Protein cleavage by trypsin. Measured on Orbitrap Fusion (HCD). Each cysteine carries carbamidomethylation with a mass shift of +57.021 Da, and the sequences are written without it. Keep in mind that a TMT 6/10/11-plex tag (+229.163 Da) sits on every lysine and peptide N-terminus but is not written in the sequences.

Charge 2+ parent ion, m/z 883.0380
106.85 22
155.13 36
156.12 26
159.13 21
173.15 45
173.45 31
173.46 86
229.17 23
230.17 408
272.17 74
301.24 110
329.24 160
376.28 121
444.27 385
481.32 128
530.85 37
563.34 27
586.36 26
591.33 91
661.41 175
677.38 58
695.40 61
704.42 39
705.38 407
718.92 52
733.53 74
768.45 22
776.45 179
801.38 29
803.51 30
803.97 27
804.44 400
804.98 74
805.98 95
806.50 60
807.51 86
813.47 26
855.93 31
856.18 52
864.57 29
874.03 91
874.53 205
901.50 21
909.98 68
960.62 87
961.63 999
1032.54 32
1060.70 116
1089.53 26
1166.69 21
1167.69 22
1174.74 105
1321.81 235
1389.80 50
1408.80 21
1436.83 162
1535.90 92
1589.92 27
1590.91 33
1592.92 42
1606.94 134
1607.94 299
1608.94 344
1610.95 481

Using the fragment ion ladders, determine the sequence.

A neutral mass of 1764.061 Da follows from the precursor at m/z 883.0380 with charge 2+.

y ladder, starting at 19.018 for water plus a proton, read from the C-terminus:
y1 376.28: +357.26 = K(+229.16)
y2 733.53: +357.25 = K(+229.16)
y3 864.57: +131.04 = M
y4 961.63: +97.06 = P
y5 1060.70: +99.07 = V
y6 1174.74: +114.04 = N
y7 1321.81: +147.07 = F
y8 1436.83: +115.02 = D
End of the y ladder to MH+: 328.24 = V with the terminal +229.16

b series | from N-terminus | start H+ (1.007):
b1 329.24: +328.23 = V with the terminal +229.16
b2 444.27: +115.03 = D
b3 591.33: +147.06 = F
b4 705.38: +114.05 = N
b5 804.44: +99.06 = V
b6 901.50: +97.06 = P
b7 1032.54: +131.04 = M
b8 1389.80: +357.26 = K(+229.16)
Subtract the last b ion from the whole peptide (MH+, less water): 357.26 = K(+229.16)

This spectrum was matched to VDFNVPMKK, which has a computed mass of 1764.058 Da.

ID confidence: firm
Peak assignments: intact tag at 230.17, a(1) at 301.24, b(1) at 329.24, y(1) at 376.28, b(2) at 444.27, y(4)++ at 481.32, y(5)++ at 530.85, a(3) at 563.34, PMK internal at 586.36, b(3) at 591.33, y(7)++ at 661.41, a(4) at 677.38, b(8)++ at 695.40, b(4) at 705.38, y(8)++ at 718.92, y(2) at 733.53, a(5) at 776.45, b(5) at 804.44, y(3) at 864.57, precursor-H2O++ at 874.03, precursor-NH3++ at 874.53, b(6) at 901.50, y(4) at 961.63, b(7) at 1032.54, y(5) at 1060.70, y(6) at 1174.74, y(7) at 1321.81, b(8) at 1389.80, y(8) at 1436.83